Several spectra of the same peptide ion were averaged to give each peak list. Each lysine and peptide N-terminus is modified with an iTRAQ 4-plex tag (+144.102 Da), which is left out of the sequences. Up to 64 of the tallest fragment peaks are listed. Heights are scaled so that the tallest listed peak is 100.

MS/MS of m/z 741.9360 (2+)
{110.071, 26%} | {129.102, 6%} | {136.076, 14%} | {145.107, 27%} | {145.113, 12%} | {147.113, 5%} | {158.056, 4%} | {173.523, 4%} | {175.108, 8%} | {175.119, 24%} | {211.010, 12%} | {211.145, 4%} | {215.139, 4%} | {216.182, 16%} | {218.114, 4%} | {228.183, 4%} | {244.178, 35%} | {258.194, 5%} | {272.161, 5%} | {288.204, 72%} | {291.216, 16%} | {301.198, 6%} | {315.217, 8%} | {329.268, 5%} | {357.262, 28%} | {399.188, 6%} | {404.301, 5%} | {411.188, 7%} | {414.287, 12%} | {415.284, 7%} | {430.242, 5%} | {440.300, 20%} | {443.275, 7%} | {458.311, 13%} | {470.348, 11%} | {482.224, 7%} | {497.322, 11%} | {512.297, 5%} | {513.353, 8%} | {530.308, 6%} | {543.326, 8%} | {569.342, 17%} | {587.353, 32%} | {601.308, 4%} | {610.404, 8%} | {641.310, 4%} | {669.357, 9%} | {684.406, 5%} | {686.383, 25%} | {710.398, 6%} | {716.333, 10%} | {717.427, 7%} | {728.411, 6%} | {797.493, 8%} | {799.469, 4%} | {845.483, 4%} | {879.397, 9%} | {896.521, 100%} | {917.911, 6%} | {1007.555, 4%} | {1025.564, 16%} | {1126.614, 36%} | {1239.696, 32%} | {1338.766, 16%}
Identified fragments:
* 896.521 = y8
* 288.204 = y2
* 1126.614 = y10
* 244.178 = b1
* 1239.696 = y11
* 587.353 = b4
* 357.262 = b2
* 145.107 = cleaved tag
* 686.383 = y6
* 175.119 = y1
* 440.300 = b3-H2O
* 569.342 = b4-H2O
* 216.182 = a1
* 1025.564 = y9
* 458.311 = b3
* 669.357 = y6-NH3
* 797.493 = b6
* 399.188 = int. PVSD
* 329.268 = a2
* 684.406 = b5
* 1007.555 = y9-H2O
* 211.145 = int. PI
* 799.469 = y7
* 215.139 = int. IT
Likeliest peptide: VITEPIPVSDLR
Match confidence: almost certain
Modified residues: only the fixed ones; Elemental formula: C64[13C]3H115N16[15N]O20; Monoisotopic mass: 1481.8575 Da

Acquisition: This sample is of Plasmodium falciparum origin. Method used for fragmentation: HCD.